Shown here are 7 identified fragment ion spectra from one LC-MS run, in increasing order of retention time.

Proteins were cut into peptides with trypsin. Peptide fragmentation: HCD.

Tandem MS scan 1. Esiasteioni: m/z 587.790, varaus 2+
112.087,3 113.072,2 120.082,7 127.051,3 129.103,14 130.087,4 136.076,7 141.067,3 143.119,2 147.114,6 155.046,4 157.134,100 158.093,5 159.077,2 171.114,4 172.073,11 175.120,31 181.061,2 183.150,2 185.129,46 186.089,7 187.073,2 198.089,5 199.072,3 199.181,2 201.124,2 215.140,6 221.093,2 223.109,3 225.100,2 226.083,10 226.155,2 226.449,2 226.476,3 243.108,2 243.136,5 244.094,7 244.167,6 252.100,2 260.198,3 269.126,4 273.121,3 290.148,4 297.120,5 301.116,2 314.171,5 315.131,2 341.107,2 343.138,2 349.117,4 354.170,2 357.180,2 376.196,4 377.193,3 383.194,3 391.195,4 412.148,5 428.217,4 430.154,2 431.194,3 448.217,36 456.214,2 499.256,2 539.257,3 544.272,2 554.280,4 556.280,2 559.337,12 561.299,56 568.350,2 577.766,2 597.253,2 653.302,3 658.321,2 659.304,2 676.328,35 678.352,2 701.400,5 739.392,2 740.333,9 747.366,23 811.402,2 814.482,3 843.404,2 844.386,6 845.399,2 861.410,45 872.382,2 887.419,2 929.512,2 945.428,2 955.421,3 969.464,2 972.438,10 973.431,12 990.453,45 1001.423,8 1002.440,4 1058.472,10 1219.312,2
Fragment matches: {"112.09": "imm R-17", "141.07": "int GT-18", "143.12": "int LG-28", "157.13": "a2", "158.09": "y1-17", "159.08": "int GT", "171.11": "int LG", "175.12": "y1", "185.13": "b2", "186.09": "int NA", "187.07": "int AD", "215.14": "int LE-28", "226.08": "int EN-18", "243.14": "int LE", "244.09": "int EN", "273.12": "y2-17", "290.15": "y2", "297.12": "int ENA-18", "301.12": "int NAD", "314.17": "b3", "315.13": "int ENA", "357.18": "int LEN", "391.20": "y3", "428.22": "b4", "431.19": "y4-17", "448.22": "y4", "499.26": "b5", "544.27": "y5-17", "561.30": "y5", "597.25": "b6-17", "658.32": "y6-18", "659.30": "y6-17", "676.33": "y6", "747.37": "y7", "843.40": "y8-18", "844.39": "y8-17", "861.41": "y8", "972.44": "y9-18", "973.43": "y9-17", "990.45": "y9"}
Peptide: ALENADLGTDR (99%)
Formula: C47H79N15O20
Intensity explained: 71%
Bonds covered: 9 of 10
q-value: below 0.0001

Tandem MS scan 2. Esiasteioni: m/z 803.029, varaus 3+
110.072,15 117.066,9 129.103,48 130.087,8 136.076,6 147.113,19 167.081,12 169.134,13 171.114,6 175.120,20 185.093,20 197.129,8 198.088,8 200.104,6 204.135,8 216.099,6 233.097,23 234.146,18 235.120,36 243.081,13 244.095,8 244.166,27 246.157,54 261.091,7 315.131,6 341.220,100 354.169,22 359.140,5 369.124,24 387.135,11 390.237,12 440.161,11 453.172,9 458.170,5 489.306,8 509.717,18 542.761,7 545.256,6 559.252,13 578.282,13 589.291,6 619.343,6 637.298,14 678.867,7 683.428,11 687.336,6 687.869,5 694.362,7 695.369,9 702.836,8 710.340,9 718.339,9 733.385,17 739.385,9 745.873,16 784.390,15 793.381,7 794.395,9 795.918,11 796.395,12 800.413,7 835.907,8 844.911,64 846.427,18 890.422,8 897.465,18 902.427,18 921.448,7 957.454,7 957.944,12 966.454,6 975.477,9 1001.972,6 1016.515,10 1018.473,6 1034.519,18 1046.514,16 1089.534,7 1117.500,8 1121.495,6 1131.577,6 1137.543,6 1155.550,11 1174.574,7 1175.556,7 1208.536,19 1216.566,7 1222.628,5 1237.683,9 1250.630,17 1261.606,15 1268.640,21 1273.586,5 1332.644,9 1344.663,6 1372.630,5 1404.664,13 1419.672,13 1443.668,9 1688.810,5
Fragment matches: {"175.12": "y1", "198.09": "int GSA-18", "216.10": "int GSA", "233.10": "a2", "243.08": "b2-18", "246.16": "y2", "261.09": "b2", "315.13": "int AQD", "387.14": "b4-18", "458.17": "b5-18", "589.29": "y5", "710.34": "y13^2", "718.34": "y6", "835.91": "y16-18^2", "844.91": "y16^2", "846.43": "y7", "902.43": "y17^2", "957.94": "y18-17^2", "966.45": "y18^2", "975.48": "y8", "1001.97": "y19^2", "1046.51": "y9", "1174.57": "y10", "1261.61": "y11", "1332.64": "y12", "1419.67": "y13", "1688.81": "y16"}
Peptide: EMGSAQDPTASASQAEKEEVDAR (99%)
Formula: C95H155N29O42S
Intensity explained: 29%
Bonds covered: 16 of 22
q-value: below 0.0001

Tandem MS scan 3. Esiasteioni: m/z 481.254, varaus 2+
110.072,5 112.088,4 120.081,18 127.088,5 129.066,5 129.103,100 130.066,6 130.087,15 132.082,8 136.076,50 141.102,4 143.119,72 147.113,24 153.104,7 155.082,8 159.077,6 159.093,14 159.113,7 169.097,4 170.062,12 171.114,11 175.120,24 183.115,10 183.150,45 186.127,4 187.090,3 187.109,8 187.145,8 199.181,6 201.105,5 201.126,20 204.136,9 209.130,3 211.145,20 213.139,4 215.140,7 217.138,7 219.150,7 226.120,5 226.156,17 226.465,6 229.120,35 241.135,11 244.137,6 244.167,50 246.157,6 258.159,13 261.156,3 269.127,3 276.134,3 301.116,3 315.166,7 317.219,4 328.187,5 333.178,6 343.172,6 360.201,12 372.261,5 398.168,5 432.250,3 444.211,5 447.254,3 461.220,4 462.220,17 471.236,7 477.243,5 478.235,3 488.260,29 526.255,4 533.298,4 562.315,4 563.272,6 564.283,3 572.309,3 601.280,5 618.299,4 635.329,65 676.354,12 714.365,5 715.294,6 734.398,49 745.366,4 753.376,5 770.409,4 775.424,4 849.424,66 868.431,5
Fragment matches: {"129.10": "y1-18", "130.09": "y1-17", "147.11": "y1", "159.09": "imm W", "187.11": "y2-17", "204.14": "y2", "258.16": "a2", "315.17": "y3-18", "333.18": "y3", "444.21": "y4-18", "462.22": "y4", "563.27": "y5", "676.35": "y6", "775.42": "y7"}
Peptide: WVLTEEGK (90%)
Formula: C44H68N10O14
Intensity explained: 22%
Bonds covered: 7 of 7
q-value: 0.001

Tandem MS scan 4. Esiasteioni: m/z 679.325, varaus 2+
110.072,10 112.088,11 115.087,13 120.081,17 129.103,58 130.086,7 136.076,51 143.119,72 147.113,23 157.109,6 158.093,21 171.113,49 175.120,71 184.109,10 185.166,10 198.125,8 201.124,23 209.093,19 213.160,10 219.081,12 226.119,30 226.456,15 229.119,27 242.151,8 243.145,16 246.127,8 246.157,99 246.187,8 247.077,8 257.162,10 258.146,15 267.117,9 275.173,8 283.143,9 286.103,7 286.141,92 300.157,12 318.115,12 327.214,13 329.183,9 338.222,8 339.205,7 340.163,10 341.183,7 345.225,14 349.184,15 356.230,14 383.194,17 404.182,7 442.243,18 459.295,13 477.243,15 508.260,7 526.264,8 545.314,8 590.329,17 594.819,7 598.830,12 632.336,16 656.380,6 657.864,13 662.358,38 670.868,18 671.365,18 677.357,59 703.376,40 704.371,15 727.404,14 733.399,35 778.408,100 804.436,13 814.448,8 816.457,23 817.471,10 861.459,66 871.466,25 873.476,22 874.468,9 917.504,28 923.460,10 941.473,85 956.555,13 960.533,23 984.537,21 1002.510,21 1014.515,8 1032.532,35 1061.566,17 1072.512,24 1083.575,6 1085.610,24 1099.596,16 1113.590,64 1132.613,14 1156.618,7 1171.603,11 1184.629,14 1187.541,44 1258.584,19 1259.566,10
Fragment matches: {"112.09": "imm R-17", "136.08": "imm Y", "143.12": "a2", "157.11": "y1-18", "158.09": "y1-17", "171.11": "b2", "175.12": "y1", "258.15": "a3", "286.14": "b3", "329.18": "int LQS", "349.18": "y3", "477.24": "y4", "590.33": "y5", "1072.51": "y9", "1187.54": "y10", "1258.58": "y11"}
Peptide: VADM[Oxidation]YTALQSSR (99%)
Formula: C56H92N16O21S
Intensity explained: 24%
Bonds covered: 7 of 11
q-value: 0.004

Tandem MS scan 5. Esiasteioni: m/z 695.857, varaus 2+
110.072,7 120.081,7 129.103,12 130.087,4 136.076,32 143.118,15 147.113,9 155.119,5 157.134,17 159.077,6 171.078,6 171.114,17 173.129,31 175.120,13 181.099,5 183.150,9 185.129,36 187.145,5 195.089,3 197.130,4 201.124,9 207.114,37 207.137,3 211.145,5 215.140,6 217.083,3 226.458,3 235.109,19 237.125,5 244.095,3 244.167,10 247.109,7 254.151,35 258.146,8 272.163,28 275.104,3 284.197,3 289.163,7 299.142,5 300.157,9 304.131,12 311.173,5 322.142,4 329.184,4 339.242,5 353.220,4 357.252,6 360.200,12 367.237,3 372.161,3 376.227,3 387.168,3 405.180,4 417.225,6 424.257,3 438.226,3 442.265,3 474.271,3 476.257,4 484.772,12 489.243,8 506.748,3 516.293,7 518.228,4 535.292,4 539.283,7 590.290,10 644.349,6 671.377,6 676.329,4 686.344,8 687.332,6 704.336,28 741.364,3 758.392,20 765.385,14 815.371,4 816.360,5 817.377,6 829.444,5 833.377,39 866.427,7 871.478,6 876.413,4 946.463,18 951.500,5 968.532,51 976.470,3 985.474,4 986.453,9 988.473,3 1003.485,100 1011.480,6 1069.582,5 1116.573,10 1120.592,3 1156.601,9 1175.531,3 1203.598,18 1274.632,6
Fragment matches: {"120.08": "imm F", "175.12": "y1", "207.11": "a2", "235.11": "b2", "289.16": "y2", "304.13": "b3-18", "322.14": "b3", "405.18": "b4-18", "417.23": "y3", "476.26": "y8-17^2", "484.77": "y8^2", "516.29": "y4", "535.29": "y9^2", "644.35": "y5", "741.36": "y6-17", "758.39": "y6", "871.48": "y7", "951.50": "y8-17", "968.53": "y8", "1069.58": "y9", "1156.60": "y10"}
Peptide: SFSTPLNQVQNR (99%)
Formula: C59H95N19O20
Intensity explained: 24%
Bonds covered: 10 of 11
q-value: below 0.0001
Probably mixed in: LASIGLENTEANR [z=2] - b2 185.13, b3 272.16, y3 360.20, b5 442.27, y4 489.24, y5 590.29, y6 704.34, y7 833.38, y8 946.46, y9 1003.49, y10 1116.57, y11 1203.60, y12 1274.63

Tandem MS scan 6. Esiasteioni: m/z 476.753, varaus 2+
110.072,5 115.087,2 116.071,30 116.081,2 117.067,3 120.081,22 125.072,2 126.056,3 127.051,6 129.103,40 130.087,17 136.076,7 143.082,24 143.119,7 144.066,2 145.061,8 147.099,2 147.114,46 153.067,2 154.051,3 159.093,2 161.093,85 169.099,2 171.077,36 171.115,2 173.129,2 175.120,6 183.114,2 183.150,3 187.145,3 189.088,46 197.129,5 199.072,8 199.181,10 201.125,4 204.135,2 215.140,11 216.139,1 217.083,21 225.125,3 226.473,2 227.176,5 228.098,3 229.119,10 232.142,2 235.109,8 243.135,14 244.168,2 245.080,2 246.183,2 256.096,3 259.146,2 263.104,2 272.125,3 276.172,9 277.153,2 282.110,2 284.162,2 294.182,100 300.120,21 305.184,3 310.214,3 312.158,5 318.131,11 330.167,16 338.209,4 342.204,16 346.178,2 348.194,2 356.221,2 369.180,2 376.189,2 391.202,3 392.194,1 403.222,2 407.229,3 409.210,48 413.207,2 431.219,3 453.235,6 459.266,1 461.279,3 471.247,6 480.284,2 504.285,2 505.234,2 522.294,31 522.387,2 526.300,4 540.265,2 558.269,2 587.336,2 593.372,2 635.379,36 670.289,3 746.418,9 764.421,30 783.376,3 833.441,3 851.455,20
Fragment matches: {"120.08": "imm F", "129.10": "y1-18", "130.09": "y1-17", "147.11": "y1", "161.09": "a2", "171.08": "b2-18", "189.09": "b2", "199.07": "int SE-18", "199.18": "int LI-28", "201.13": "int ID-28", "215.14": "int EL-28", "217.08": "int SE", "225.13": "int EL-18", "227.18": "int LI", "229.12": "int ID", "235.11": "int DF-28", "243.14": "int EL", "263.10": "int DF", "276.17": "y2-18", "277.15": "y2-17", "294.18": "y2", "300.12": "b3-18", "312.16": "int SEL-18", "318.13": "b3", "330.17": "int SEL", "338.21": "int ELI-18", "342.20": "int LID", "356.22": "int ELI", "376.19": "int IDF", "391.20": "y3-18", "403.22": "a4", "409.21": "y3", "413.21": "b4-18", "431.22": "b4", "471.25": "int ELID", "504.29": "y4-18", "522.29": "y4", "635.38": "y5", "746.42": "y6-18", "764.42": "y6", "833.44": "y7-18", "851.46": "y7"}
Peptide: TSELIDFK (99%)
Formula: C43H69N9O15
Intensity explained: 78%
Bonds covered: 7 of 7
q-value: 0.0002

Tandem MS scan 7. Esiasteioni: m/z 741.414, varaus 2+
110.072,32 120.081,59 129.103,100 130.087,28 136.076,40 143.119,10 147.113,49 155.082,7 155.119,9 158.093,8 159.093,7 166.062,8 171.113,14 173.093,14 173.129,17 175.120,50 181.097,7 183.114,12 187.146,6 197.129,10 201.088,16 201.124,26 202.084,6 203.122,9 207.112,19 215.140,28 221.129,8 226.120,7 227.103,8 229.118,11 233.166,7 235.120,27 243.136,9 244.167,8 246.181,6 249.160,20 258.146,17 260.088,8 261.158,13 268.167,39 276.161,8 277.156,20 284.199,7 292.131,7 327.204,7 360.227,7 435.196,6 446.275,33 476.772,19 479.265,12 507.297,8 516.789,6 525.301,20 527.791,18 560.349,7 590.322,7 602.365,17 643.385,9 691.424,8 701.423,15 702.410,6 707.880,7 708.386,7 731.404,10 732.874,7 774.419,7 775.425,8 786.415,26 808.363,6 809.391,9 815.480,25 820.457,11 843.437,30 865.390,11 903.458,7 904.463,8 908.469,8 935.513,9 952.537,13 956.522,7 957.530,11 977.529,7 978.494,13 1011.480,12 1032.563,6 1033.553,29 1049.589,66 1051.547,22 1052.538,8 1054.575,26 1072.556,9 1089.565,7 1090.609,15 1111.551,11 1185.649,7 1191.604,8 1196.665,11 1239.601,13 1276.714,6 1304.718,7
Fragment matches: {"110.07": "imm H", "120.08": "imm F", "155.08": "b2-18", "158.09": "y1-17", "173.09": "b2", "175.12": "y1", "258.15": "int GVT", "268.17": "b3-18", "327.20": "int VGLG", "476.77": "y9^2", "516.79": "b10-18^2", "525.30": "y10^2", "590.32": "y11-17^2", "602.37": "y6", "815.48": "y8", "935.51": "y9-17", "952.54": "y9", "1032.56": "b10-18", "1033.55": "b10-17", "1049.59": "y10", "1196.67": "y11"}
Peptide: ATIFPHNVGLGVTR (99%)
Formula: C67H108N20O18
Intensity explained: 30%
Bonds covered: 7 of 13
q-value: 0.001